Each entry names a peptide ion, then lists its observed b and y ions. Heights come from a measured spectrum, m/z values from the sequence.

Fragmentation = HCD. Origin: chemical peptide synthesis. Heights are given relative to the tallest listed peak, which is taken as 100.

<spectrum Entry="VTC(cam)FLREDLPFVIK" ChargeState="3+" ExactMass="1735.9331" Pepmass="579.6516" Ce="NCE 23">
<moz>147.113 201.123 260.197 302.197 361.154 389.207 453.729 508.222 511.242 558.824 567.784 603.386 615.366 688.900 716.471 768.916 777.408 819.440 960.540 1021.477</moz>
<int>4 36 2 3 2 2 1 1 4 5 2 9 7 21 2 100 2 53 1 1</int>
<assignment>"y1+" "b2+" "y2+" "y5++" "b3+" "b6++" "b7++" "b4+" "b8++" "y9++" "b9++" "y5+" "y10++" "y11++" "y6+" "y12++" "b6+" "y13++" "y8+" "b8+"</assignment>
</spectrum>

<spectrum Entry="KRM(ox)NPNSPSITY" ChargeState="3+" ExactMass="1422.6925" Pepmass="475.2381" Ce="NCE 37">
<moz>182.081 283.129 379.192 422.708 471.235 483.245 514.751 546.282 571.293 757.377 844.409 1028.494</moz>
<int>100 25 4 14 8 4 18 7 4 5 7 2</int>
<assignment>"y1+" "y2+" "b6++" "b7++" "b8++" "y4+" "b9++" "b4+" "b10++" "b6+" "b7+" "b9+"</assignment>
</spectrum>

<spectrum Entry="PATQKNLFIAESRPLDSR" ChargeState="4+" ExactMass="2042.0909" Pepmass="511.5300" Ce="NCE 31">
<moz>169.097 175.119 262.151 270.145 320.674 344.181 377.216 398.203 415.728 450.751 480.249 486.268 490.262 515.767 526.298 549.306 572.309 587.315 625.674 640.341 645.844 649.353 650.848 702.386 753.425 759.407 823.455 900.494 1030.528</moz>
<int>17 17 100 5 5 2 7 6 21 8 18 5 6 70 9 6 73 13 13 8 47 16 6 16 5 17 10 3 3</int>
<assignment>"b2+" "y1+" "y2+" "b3+" "b6++" "y9+++" "b7++" "b4+" "y7++" "b8++" "y8++" "b13+++" "y4+" "y9++" "b5+" "y14+++" "y10++" "y5+" "y16+++" "b6+" "y11++" "y17+++" "b12++" "y12++" "b7+" "y13++" "y14++" "b8+" "y9+"</assignment>
</spectrum>

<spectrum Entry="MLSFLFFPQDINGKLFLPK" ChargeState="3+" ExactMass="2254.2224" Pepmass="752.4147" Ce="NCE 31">
<moz>147.113 244.166 245.132 332.164 357.250 479.232 504.318 636.869 685.396 758.930 802.519 832.464 889.006 916.561 962.540 1006.056 1006.539 1029.646 1144.672 1272.731 1369.784</moz>
<int>7 50 34 13 8 3 2 2 100 33 4 13 4 10 3 10 9 4 10 3 31</int>
<assignment>"y1+" "y2+" "b2+" "b3+" "y3+" "b4+" "y4+" "y11++" "y12++" "y13++" "y7+" "y14++" "y15++" "y8+" "y16++" "y17++" "b17++" "y9+" "y10+" "y11+" "y12+"</assignment>
</spectrum>

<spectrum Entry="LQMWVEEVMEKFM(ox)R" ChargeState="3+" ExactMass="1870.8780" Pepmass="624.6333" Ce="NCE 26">
<moz>175.119 242.150 373.190 469.223 478.738 543.260 559.270 597.318 607.781 657.315 726.360 750.355 815.875 857.401 879.904 956.469 1085.512 1214.554 1313.623</moz>
<int>1 34 4 2 2 2 1 2 9 17 3 32 100 4 8 2 2 3 2</int>
<assignment>"y1+" "b2+" "b3+" "y3+" "y7++" "y8++" "b4+" "y4+" "y9++" "y10++" "y5+" "y11++" "y12++" "y6+" "y13++" "y7+" "y8+" "y9+" "y10+"</assignment>
</spectrum>

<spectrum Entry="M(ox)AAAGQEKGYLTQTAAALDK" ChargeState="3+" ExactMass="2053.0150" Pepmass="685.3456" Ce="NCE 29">
<moz>147.113 219.080 290.117 361.154 375.224 430.700 446.261 459.748 512.232 517.298 588.335 619.298 675.277 689.383 690.380 817.441 840.406 847.441 860.393 882.960 918.479 918.489 953.997 1023.456 1031.573 1136.541 1194.636 1251.658 1379.753</moz>
<int>29 84 56 16 12 4 17 4 6 16 26 7 3 45 22 22 8 50 6 62 100 100 16 13 13 6 5 15 4</int>
<assignment>"y1+" "b2+" "b3+" "b4+" "y3+" "b9++" "y4+" "y9++" "b10++" "y5+" "y6+" "b12++" "b7+" "y7+" "y13++" "y8+" "b17++" "y16++" "b9+" "y17++" "y18++" "y9+" "y19++" "b10+" "y10+" "b11+" "y11+" "y12+" "y13+"</assignment>
</spectrum>

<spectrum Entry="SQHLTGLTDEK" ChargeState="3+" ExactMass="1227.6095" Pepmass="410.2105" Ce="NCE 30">
<moz>147.113 216.098 246.619 276.155 284.148 303.161 312.659 353.157 391.182 466.241 492.230 507.267 567.289 605.314 624.310 662.336 737.394 763.383 876.467</moz>
<int>25 5 10 68 2 1 1 44 34 13 100 5 6 12 31 35 5 9 4</int>
<assignment>"y1+" "b2+" "y4++" "y2+" "b5++" "y5++" "b6++" "b3+" "y3+" "b4+" "y4+" "y9++" "b5+" "y5+" "b6+" "y6+" "b7+" "y7+" "y8+"</assignment>
</spectrum>

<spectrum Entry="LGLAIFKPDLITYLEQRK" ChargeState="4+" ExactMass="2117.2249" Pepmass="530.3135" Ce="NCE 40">
<moz>147.113 171.113 216.140 284.197 303.214 337.203 355.234 418.735 431.272 459.258 469.259 525.801 560.315 582.343 612.352 639.856 673.399 688.383 752.430 825.964 836.462 937.510 955.561 1050.594 1068.645 1163.678 1278.705 1375.758</moz>
<int>16 70 4 28 9 16 22 20 45 6 23 7 85 10 4 4 82 73 25 11 73 100 21 21 8 10 10 35</int>
<assignment>"y1+" "b2+" "y3++" "b3+" "y2+" "y5++" "b4+" "y6++" "y3+" "y11+++" "y7++" "y8++" "y4+" "y9++" "y15+++" "y10++" "y5+" "y11++" "y12++" "y13++" "y6+" "y7+" "b9+" "y8+" "b10+" "y9+" "y10+" "y11+"</assignment>
</spectrum>

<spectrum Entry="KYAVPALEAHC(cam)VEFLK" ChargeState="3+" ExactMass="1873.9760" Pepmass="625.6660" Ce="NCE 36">
<moz>147.113 260.197 292.166 363.203 407.265 462.271 466.737 536.308 566.776 623.318 630.361 635.376 658.837 707.363 734.866 756.898 795.407 932.466 943.525 1003.503 1132.546 1245.630 1413.719</moz>
<int>53 27 6 8 22 26 19 6 7 17 7 9 7 100 7 6 33 32 6 46 17 5 15</int>
<assignment>"y1+" "y2+" "b2+" "b3+" "y3+" "b4+" "y7++" "y4+" "y9++" "y10++" "b6+" "y5+" "y11++" "y12++" "b13++" "y13++" "y6+" "y7+" "b9+" "y8+" "y9+" "y10+" "y12+"</assignment>
</spectrum>

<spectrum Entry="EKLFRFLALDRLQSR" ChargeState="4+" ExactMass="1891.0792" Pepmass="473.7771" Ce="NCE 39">
<moz>175.119 262.151 330.201 387.714 390.210 444.257 458.937 479.775 503.294 503.298 507.960 536.317 545.654 588.353 609.851</moz>
<int>100 66 30 4 9 8 11 30 11 11 42 20 75 12 20</int>
<assignment>"y1+" "y2+" "y5++" "y6++" "y3+" "y7++" "y11+++" "y8++" "y4+" "b8++" "y12+++" "y9++" "y13+++" "y14+++" "y10++"</assignment>
</spectrum>

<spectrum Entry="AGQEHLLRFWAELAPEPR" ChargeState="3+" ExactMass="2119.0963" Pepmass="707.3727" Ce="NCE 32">
<moz>129.066 175.119 257.124 272.172 453.251 498.267 523.226 526.785 569.304 619.825 636.310 655.344 682.388 719.865 742.904 776.407 799.446 811.431 811.926 867.976 882.468 924.973 932.497</moz>
<int>4 33 6 100 19 48 7 9 29 9 6 29 26 46 36 27 35 27 21 49 30 18 24</int>
<assignment>"b2+" "y1+" "b3+" "y2+" "b8++" "y4+" "b5+" "b9++" "y5+" "b10++" "b6+" "b11++" "y6+" "b12++" "y12++" "b13++" "y13++" "y7+" "b14++" "y14++" "y8+" "b16++" "y15++"</assignment>
</spectrum>

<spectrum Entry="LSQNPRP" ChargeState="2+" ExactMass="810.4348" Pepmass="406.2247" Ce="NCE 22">
<moz>116.071 201.123 272.172 306.167 348.693 349.683 369.224 443.225 483.267 611.326 696.379 698.358</moz>
<int>16 39 3 37 12 12 57 16 67 94 16 100</int>
<assignment>"y1+" "b2+" "y2+" "y5++" "b6++" "y6++" "y3+" "b4+" "y4+" "y5+" "b6+" "y6+"</assignment>
</spectrum>

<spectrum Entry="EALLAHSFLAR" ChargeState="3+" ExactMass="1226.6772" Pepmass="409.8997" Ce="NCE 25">
<moz>175.119 180.124 201.087 246.156 314.171 359.240 365.703 401.222 457.764 506.309 514.306 549.825 593.341 730.399 801.437 914.521</moz>
<int>5 1 5 6 1 10 71 93 100 13 34 5 54 10 8 1</int>
<assignment>"y1+" "y3++" "b2+" "y2+" "b3+" "y3+" "y6++" "y7++" "y8++" "y4+" "y9++" "y10++" "y5+" "y6+" "y7+" "y8+"</assignment>
</spectrum>

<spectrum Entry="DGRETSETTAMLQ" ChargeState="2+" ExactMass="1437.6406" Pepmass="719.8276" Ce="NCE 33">
<moz>147.076 173.056 260.160 329.157 388.164 391.201 438.688 458.199 489.212 524.731 559.247 563.286 590.251 633.803 646.279 646.793 662.314 775.322 876.369 977.417 1048.454 1179.495 1292.579</moz>
<int>100 1 54 2 4 4 3 6 4 4 3 1 1 1 2 1 1 8 3 5 27 29 6</int>
<assignment>"y1+" "b2+" "y2+" "b3+" "b7++" "y3+" "b8++" "b4+" "b9++" "b10++" "b5+" "y5+" "b11++" "y11++" "b6+" "b12++" "y12++" "b7+" "b8+" "b9+" "b10+" "b11+" "b12+"</assignment>
</spectrum>